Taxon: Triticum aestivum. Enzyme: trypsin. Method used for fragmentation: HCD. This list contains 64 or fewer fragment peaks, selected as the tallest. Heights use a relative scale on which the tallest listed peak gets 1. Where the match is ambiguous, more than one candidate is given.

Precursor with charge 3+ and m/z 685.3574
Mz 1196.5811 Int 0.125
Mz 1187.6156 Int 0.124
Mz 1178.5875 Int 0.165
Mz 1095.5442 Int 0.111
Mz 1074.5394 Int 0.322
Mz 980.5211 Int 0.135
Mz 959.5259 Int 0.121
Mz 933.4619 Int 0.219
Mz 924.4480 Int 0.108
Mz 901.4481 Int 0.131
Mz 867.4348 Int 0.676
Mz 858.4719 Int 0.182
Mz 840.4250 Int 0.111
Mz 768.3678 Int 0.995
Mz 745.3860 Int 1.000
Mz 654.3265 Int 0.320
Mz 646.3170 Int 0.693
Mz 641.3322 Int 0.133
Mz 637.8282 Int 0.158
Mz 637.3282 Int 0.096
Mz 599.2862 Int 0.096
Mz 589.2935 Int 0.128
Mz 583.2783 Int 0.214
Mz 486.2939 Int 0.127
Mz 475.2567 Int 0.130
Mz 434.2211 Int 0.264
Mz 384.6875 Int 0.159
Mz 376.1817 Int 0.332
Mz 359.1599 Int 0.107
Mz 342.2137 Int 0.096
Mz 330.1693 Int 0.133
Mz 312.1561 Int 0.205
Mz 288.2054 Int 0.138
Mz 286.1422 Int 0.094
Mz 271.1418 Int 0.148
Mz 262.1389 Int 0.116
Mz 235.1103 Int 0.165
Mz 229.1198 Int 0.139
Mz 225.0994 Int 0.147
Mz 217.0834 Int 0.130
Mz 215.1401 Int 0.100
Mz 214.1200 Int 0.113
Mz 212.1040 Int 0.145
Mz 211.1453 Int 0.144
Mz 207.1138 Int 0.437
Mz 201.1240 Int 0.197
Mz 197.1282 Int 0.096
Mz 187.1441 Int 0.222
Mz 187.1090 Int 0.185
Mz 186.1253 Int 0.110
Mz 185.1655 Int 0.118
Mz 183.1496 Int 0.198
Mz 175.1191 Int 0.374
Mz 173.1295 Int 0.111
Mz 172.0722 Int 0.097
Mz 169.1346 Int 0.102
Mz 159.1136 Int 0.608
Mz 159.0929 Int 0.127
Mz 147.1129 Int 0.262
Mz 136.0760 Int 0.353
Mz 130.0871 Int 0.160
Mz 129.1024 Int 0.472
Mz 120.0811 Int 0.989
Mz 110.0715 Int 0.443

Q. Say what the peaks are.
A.
110.0715 → immonium H
129.1024 → y1-18
130.0871 → y1-17
147.1129 → y1
172.0722 → internal-GN
173.1295 → internal-SL-28
186.1253 → internal-NV-28
187.1441 → internal-TI-28
197.1282 → internal-TI-18
201.1240 → internal-SL
214.1200 → internal-NV
215.1401 → internal-TI
217.0834 → internal-DT
225.0994 → b2
229.1198 → y4-18^2+
262.1389 → y2
271.1418 → internal-VGN
286.1422 → y5-18^2+
312.1561 → internal-LDT-18
330.1693 → internal-LDT
359.1599 → y3-17
376.1817 → y3
384.6875 → b8^2+
434.2211 → b9^2+
475.2567 → y4
583.2783 → b6
589.2935 → y5
646.3170 → y6
654.3265 → b7
745.3860 → y7
768.3678 → b8
858.4719 → y8
867.4348 → b9
959.5259 → y9
980.5211 → b10
1074.5394 → y10
1095.5442 → b11
1178.5875 → b12-18
1187.6156 → y11
1196.5811 → b12

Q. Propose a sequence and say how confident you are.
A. SHGTSLANVLDTIVGNVNDK
ID confidence: high

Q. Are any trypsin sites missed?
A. None present.

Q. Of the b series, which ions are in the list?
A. b2, b6, b7, b8, b9, b10, b11 and b12.

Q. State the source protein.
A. Importin N-terminal domain-containing protein (CAMPLR22A2D_LOCUS721, A0A9R1JDS5), residues 760 to 779 (shared; other genes: 3).

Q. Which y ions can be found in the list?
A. y1, y2, y3, y4, y5, y6, y7, y8, y9, y10 and y11.